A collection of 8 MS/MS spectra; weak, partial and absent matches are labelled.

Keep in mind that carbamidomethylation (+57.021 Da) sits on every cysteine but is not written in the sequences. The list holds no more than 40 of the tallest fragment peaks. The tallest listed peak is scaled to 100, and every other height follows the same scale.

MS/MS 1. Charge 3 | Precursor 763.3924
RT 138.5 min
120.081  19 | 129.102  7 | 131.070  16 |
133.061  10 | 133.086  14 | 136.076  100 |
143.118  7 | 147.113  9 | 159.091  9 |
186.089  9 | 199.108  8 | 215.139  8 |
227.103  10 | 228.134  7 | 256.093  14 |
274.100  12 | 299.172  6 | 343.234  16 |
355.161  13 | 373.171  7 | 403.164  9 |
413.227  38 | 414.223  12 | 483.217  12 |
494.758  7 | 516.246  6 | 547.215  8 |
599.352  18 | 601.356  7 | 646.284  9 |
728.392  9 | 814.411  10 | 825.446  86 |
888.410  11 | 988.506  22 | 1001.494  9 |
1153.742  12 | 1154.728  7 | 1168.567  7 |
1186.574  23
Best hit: DGTVLCELINALYPEGQAPVK picked at isotope +1, probable
What each peak is:
120.081  19 [?] | 129.102  7 [y1-H2O] | 131.070  16 [?] |
133.061  10 [?] | 133.086  14 [?] | 136.076  100 [Imm-Y] |
143.118  7 [?] | 147.113  9 [y1] | 159.091  9 [?] |
186.089  9 [?] | 199.108  8 [internal PE-CO] | 215.139  8 [?] |
227.103  10 [internal PE] | 228.134  7 [internal IN] | 256.093  14 [b3-H2O] |
274.100  12 [b3] | 299.172  6 [internal INA] | 343.234  16 [y3] |
355.161  13 [b4-H2O] | 373.171  7 [b4] | 403.164  9 [internal LCE] |
413.227  38 [y8++] | 414.223  12 [?] | 483.217  12 [internal PEGQA] |
494.758  7 [y9++] | 516.246  6 [internal LCEL] | 547.215  8 [?] |
599.352  18 [y6] | 601.356  7 [?] | 646.284  9 [b6] |
728.392  9 [y7] | 814.411  10 [?] | 825.446  86 [y8] |
888.410  11 [b8] | 988.506  22 [y9] | 1001.494  9 [b9] |
1153.742  12 [?] | 1154.728  7 [?] | 1168.567  7 [b11-H2O] |
1186.574  23 [b11]

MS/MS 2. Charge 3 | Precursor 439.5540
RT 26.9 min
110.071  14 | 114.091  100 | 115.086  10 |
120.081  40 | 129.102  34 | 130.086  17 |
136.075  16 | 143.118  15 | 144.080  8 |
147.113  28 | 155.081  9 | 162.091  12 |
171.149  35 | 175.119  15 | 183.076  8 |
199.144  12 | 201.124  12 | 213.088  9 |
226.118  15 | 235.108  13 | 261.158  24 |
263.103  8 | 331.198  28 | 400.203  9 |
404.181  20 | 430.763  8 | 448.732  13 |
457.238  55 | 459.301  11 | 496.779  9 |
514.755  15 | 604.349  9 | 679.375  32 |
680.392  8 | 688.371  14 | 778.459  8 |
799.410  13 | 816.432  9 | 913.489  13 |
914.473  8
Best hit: (ac)-VFDPQNDKPSK, secure
What each peak is:
110.071  14 [?] | 114.091  100 [a1] | 115.086  10 [?] |
120.081  40 [Imm-F] | 129.102  34 [y1-H2O] | 130.086  17 [y1-NH3] |
136.075  16 [?] | 143.118  15 [?] | 144.080  8 [?] |
147.113  28 [y1] | 155.081  9 [?] | 162.091  12 [?] |
171.149  35 [?] | 175.119  15 [?] | 183.076  8 [?] |
199.144  12 [?] | 201.124  12 [?] | 213.088  9 [internal DP] |
226.118  15 [internal PQ] | 235.108  13 [internal FD-CO] | 261.158  24 [a2] |
263.103  8 [internal FD] | 331.198  28 [y3] | 400.203  9 [y7-NH3++] |
404.181  20 [b3] | 430.763  8 [?] | 448.732  13 [y8-NH3++] |
457.238  55 [y8++] | 459.301  11 [y4] | 496.779  9 [?] |
514.755  15 [y9++] | 604.349  9 [?] | 679.375  32 [?] |
680.392  8 [?] | 688.371  14 [y6] | 778.459  8 [?] |
799.410  13 [y7-NH3] | 816.432  9 [y7] | 913.489  13 [y8] |
914.473  8 [?]

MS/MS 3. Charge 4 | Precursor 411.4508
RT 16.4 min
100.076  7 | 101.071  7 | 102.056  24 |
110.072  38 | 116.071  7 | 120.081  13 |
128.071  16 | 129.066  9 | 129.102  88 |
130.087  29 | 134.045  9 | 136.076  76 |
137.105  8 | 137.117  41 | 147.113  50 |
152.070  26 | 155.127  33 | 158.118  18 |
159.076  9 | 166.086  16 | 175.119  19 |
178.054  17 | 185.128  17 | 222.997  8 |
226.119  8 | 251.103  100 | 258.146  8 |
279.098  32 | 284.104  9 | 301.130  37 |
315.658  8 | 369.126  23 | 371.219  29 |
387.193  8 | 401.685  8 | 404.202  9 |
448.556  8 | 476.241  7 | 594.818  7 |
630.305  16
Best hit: YHPDKN(deam)KEPGAEEK, favoured / YHPDKNKEPGAEEK picked at isotope +1, outside chance
What each peak is for the first candidate:
100.076  7 [?] | 101.071  7 [?] | 102.056  24 [Imm-E] |
110.072  38 [Imm-H] | 116.071  7 [?] | 120.081  13 [?] |
128.071  16 [?] | 129.066  9 [?] | 129.102  88 [y1-H2O] |
130.087  29 [y1-NH3] | 134.045  9 [?] | 136.076  76 [Imm-Y] |
137.105  8 [?] | 137.117  41 [?] | 147.113  50 [y1] |
152.070  26 [?] | 155.127  33 [?] | 158.118  18 [?] |
159.076  9 [?] | 166.086  16 [?] | 175.119  19 [?] |
178.054  17 [?] | 185.128  17 [?] | 222.997  8 [?] |
226.119  8 [internal PGA] | 251.103  100 [?] | 258.146  8 [y2-H2O] |
279.098  32 [?] | 284.104  9 [?] | 301.130  37 [b2] |
315.658  8 [y6++] | 369.126  23 [?] | 371.219  29 [?] |
387.193  8 [?] | 401.685  8 [?] | 404.202  9 [?] |
448.556  8 [?] | 476.241  7 [?] | 594.818  7 [?] |
630.305  16 [y6]

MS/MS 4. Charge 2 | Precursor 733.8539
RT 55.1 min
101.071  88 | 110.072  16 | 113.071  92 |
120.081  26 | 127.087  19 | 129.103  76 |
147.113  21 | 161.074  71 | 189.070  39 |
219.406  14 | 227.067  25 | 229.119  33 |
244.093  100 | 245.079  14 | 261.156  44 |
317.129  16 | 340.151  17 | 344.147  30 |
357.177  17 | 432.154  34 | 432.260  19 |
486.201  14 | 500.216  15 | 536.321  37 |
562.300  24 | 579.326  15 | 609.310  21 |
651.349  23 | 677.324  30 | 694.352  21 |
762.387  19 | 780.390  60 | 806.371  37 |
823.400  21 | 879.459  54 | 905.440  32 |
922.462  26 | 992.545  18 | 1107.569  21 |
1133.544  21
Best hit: (carb)-GMQDLVEDFKNK, secure
What each peak is:
101.071  88 [Imm-Q] | 110.072  16 [?] | 113.071  92 [?] |
120.081  26 [Imm-F] | 127.087  19 [?] | 129.103  76 [y1-H2O] |
147.113  21 [y1] | 161.074  71 [?] | 189.070  39 [?] |
219.406  14 [?] | 227.067  25 [?] | 229.119  33 [?] |
244.093  100 [?] | 245.079  14 [?] | 261.156  44 [y2] |
317.129  16 [?] | 340.151  17 [?] | 344.147  30 [internal VED] |
357.177  17 [internal QDL] | 432.154  34 [?] | 432.260  19 [?] |
486.201  14 [?] | 500.216  15 [?] | 536.321  37 [y4] |
562.300  24 [?] | 579.326  15 [?] | 609.310  21 [y10-H2O++] |
651.349  23 [y5] | 677.324  30 [?] | 694.352  21 [?] |
762.387  19 [?] | 780.390  60 [y6] | 806.371  37 [?] |
823.400  21 [?] | 879.459  54 [y7] | 905.440  32 [?] |
922.462  26 [?] | 992.545  18 [y8] | 1107.569  21 [y9] |
1133.544  21 [?]

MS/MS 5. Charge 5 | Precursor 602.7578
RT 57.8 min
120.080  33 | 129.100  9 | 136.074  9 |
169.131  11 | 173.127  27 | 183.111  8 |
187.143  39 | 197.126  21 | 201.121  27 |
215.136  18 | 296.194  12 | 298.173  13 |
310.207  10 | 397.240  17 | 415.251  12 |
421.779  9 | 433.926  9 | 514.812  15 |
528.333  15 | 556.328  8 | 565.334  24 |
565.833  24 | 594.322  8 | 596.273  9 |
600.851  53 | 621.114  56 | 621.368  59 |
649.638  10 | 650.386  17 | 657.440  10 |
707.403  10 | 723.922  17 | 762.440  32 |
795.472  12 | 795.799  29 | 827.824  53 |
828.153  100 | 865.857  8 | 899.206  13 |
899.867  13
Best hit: VTLTLPVLN(deam)AARTVIFVATGEGKAAVLKR, favoured / VTLTLPVLNAARTVIFVATGEGKAAVLKR picked at isotope +1, outside chance
What each peak is for the first candidate:
120.080  33 [Imm-F] | 129.100  9 [?] | 136.074  9 [?] |
169.131  11 [internal PV-CO] | 173.127  27 [a2] | 183.111  8 [b2-H2O] |
187.143  39 [internal TL-CO] | 197.126  21 [internal PV] | 201.121  27 [b2] |
215.136  18 [internal TL] | 296.194  12 [b3-H2O] | 298.173  13 [?] |
310.207  10 [?] | 397.240  17 [b4-H2O] | 415.251  12 [b4] |
421.779  9 [y8++] | 433.926  9 [y13+++] | 514.812  15 [y10++] |
528.333  15 [b5] | 556.328  8 [y11-H2O++] | 565.334  24 [y11++] |
565.833  24 [y11++ isotope] | 594.322  8 [?] | 596.273  9 [?] |
600.851  53 [y12++] | 621.114  56 [?] | 621.368  59 [?] |
649.638  10 [?] | 650.386  17 [y13++] | 657.440  10 [y6] |
707.403  10 [?] | 723.922  17 [y14++] | 762.440  32 [?] |
795.472  12 [?] | 795.799  29 [y23+++] | 827.824  53 [?] |
828.153  100 [y24+++] | 865.857  8 [y25+++] | 899.206  13 [?] |
899.867  13 [?]

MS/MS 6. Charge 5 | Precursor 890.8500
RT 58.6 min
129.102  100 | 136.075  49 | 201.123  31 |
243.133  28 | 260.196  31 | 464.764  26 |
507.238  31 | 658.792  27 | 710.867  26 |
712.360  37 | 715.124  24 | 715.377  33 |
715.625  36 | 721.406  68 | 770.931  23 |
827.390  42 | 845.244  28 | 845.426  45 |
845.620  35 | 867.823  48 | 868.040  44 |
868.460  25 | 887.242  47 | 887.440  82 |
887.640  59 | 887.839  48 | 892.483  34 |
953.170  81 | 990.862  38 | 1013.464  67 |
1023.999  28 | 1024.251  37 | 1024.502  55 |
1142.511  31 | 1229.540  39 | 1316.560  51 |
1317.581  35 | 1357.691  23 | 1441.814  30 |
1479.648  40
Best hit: DLKNFLSAVKVMHESSKRVSETLQEIYSSEWDGHEELK picked at isotope +1, uncertain
What each peak is:
129.102  100 [y1-H2O] | 136.075  49 [Imm-Y] | 201.123  31 [a2] |
243.133  28 [?] | 260.196  31 [y2] | 464.764  26 [?] |
507.238  31 [y8++] | 658.792  27 [y11++] | 710.867  26 [?] |
712.360  37 [y6] | 715.124  24 [?] | 715.377  33 [?] |
715.625  36 [?] | 721.406  68 [?] | 770.931  23 [?] |
827.390  42 [y7] | 845.244  28 [?] | 845.426  45 [?] |
845.620  35 [?] | 867.823  48 [?] | 868.040  44 [?] |
868.460  25 [?] | 887.242  47 [precursor-NH3^5] | 887.440  82 [precursor-NH3^5 isotope] |
887.640  59 [precursor-NH3^5 2nd isotope] | 887.839  48 [precursor-NH3^5 3rd isotope] | 892.483  34 [?] |
953.170  81 [b25+++] | 990.862  38 [b26+++] | 1013.464  67 [y8] |
1023.999  28 [?] | 1024.251  37 [?] | 1024.502  55 [?] |
1142.511  31 [y9] | 1229.540  39 [y10] | 1316.560  51 [y11] |
1317.581  35 [?] | 1357.691  23 [?] | 1441.814  30 [?] |
1479.648  40 [y12]

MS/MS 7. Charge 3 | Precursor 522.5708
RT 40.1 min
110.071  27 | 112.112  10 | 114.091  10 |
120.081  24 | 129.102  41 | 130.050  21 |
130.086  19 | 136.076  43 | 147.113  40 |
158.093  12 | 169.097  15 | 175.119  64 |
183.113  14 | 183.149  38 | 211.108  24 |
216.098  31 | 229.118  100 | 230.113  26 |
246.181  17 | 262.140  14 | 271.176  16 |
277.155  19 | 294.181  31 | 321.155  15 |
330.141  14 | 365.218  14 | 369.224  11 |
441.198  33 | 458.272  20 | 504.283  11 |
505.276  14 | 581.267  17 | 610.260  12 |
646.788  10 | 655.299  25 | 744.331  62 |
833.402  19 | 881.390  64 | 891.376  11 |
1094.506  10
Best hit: (ac)-DVTNNVHYENYR, secure
What each peak is:
110.071  27 [Imm-H] | 112.112  10 [?] | 114.091  10 [?] |
120.081  24 [?] | 129.102  41 [?] | 130.050  21 [a1] |
130.086  19 [?] | 136.076  43 [Imm-Y] | 147.113  40 [?] |
158.093  12 [y1-NH3] | 169.097  15 [?] | 175.119  64 [y1] |
183.113  14 [?] | 183.149  38 [?] | 211.108  24 [?] |
216.098  31 [internal TN] | 229.118  100 [a2] | 230.113  26 [?] |
246.181  17 [?] | 262.140  14 [?] | 271.176  16 [?] |
277.155  19 [?] | 294.181  31 [?] | 321.155  15 [y2-NH3] |
330.141  14 [internal TNN] | 365.218  14 [?] | 369.224  11 [?] |
441.198  33 [y6++] | 458.272  20 [?] | 504.283  11 [?] |
505.276  14 [?] | 581.267  17 [y4] | 610.260  12 [?] |
646.788  10 [y10-NH3++] | 655.299  25 [y10++] | 744.331  62 [y5] |
833.402  19 [?] | 881.390  64 [y6] | 891.376  11 [?] |
1094.506  10 [y8]

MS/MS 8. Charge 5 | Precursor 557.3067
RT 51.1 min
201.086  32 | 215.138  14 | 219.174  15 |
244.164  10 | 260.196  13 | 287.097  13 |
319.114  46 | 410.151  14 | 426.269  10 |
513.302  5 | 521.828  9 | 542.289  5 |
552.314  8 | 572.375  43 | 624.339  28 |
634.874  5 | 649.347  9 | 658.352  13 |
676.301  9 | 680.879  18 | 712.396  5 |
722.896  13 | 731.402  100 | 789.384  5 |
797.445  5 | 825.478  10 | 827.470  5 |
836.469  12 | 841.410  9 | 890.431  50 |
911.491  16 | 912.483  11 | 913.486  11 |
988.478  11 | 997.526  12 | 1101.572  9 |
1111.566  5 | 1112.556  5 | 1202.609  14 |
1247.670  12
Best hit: AENGKLVIN(deam)GNPITIFQERDPSKIK, probable
What each peak is:
201.086  32 [b2] | 215.138  14 [internal IT] | 219.174  15 [?] |
244.164  10 [?] | 260.196  13 [y2] | 287.097  13 [internal N(deam)GN] |
319.114  46 [?] | 410.151  14 [?] | 426.269  10 [internal PSKI] |
513.302  5 [?] | 521.828  9 [?] | 542.289  5 [y9-NH3++] |
552.314  8 [?] | 572.375  43 [y5] | 624.339  28 [y10++] |
634.874  5 [?] | 649.347  9 [?] | 658.352  13 [?] |
676.301  9 [?] | 680.879  18 [y11++] | 712.396  5 [b7] |
722.896  13 [y12-NH3++] | 731.402  100 [y12++] | 789.384  5 [?] |
797.445  5 [?] | 825.478  10 [b8] | 827.470  5 [y14-H2O++] |
836.469  12 [y14++] | 841.410  9 [?] | 890.431  50 [?] |
911.491  16 [?] | 912.483  11 [?] | 913.486  11 [y16-NH3++] |
988.478  11 [?] | 997.526  12 [b10] | 1101.572  9 [?] |
1111.566  5 [b11] | 1112.556  5 [?] | 1202.609  14 [?] |
1247.670  12 [y10]

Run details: Sample origin: Homo sapiens. Digestion enzyme: trypsin. Fragment ions were generated by HCD.